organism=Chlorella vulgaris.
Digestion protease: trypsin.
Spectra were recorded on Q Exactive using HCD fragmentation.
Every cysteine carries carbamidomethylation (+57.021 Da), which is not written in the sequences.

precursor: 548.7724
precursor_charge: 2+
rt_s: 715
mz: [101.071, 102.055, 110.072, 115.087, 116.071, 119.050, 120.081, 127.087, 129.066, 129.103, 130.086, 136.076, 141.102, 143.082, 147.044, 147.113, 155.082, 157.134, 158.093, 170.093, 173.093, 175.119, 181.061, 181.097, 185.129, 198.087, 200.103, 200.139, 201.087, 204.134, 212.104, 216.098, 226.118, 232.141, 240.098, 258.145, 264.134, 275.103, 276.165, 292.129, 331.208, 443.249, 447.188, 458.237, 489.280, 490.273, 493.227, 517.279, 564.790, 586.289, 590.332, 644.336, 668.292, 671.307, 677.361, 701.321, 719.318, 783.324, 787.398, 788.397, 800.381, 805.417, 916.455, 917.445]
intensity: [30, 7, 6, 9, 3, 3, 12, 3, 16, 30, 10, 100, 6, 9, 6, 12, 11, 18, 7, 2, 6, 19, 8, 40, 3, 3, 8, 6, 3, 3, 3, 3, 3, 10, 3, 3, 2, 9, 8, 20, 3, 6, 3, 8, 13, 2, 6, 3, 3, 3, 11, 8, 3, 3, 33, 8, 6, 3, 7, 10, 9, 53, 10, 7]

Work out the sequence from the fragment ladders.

Taking the precursor at m/z 548.7724 with its charge of 2+, we get a neutral mass of 1095.530 Da.

From a start of water plus a proton (19.018), the y ions read from the C-terminal end:
y1 175.119: +156.101 = R
y2 232.141: +57.022 = G
y3 331.208: +99.067 = V
y5 489.280: +158.072 = a gap that could be A + S, or G + T
y6 590.332: +101.052 = T
y7 677.361: +87.029 = S
y8 805.417: +128.056 = Q
Spacing between the final y ion and MH+: 291.12 = a gap that could be Q + Y

Partial sequence: <291.12>QST<158.072>VGR.

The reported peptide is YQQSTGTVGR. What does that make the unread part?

291.12 = YQ (calculated 291.122)
158.072 = GT (calculated 158.069)
Calculated mass 1095.531 Da; observed 1095.530 Da.

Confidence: 99%
Fragment assignments: imm Q at 101.071, imm Y at 136.076, y(1)-NH3 at 158.093, y(1) at 175.119, internal-QS-H2O at 198.087, internal-QS at 216.098, y(2) at 232.141, internal-GTV at 258.145, a(2) at 264.134, b(2)-NH3 at 275.103, b(2) at 292.129, y(3) at 331.208, y(9)-H2O++ at 458.237, y(5) at 489.280, y(6) at 590.332, y(7) at 677.361, y(8)-H2O at 787.398, y(8)-NH3 at 788.397, y(8) at 805.417, y(9)-NH3 at 916.455